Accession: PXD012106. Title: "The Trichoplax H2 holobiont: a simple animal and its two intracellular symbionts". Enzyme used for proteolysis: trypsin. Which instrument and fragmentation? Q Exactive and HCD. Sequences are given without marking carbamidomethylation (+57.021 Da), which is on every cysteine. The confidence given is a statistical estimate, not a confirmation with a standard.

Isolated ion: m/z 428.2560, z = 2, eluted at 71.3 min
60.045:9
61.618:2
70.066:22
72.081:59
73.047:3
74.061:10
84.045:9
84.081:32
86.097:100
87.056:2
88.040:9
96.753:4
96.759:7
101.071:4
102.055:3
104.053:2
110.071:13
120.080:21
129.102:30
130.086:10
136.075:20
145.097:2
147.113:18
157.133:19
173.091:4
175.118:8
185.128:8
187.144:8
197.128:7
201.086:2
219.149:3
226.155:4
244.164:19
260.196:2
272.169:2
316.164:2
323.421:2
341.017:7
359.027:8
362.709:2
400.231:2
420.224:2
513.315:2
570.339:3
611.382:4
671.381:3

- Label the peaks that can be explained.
  y1 +R (175.118), y2 +P (272.169), y3 +Q (400.231), y4 +L (513.315), y5 +G (570.339), y6 +T (671.381), b2 +LA (185.128), y7-18^2 (362.709), a2 (157.133), imm. P (70.066), imm. T (74.061), imm. Q-17 (84.045), imm. L/I (86.097), imm. Q (101.071)

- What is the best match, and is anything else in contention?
  LATGLQPR
How sure: 99%

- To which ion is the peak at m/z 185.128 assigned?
  Peak m/z 185.128 -> b2: the first 2 residues (LA), charge 1+.

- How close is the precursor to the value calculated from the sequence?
  Computed m/z 428.2560, giving +0.1 ppm error.

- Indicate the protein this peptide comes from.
  Flavin-containing monooxygenase (TRIADDRAFT_24469, B3RTM0, Trichoplax adhaerens), residues 371 to 378.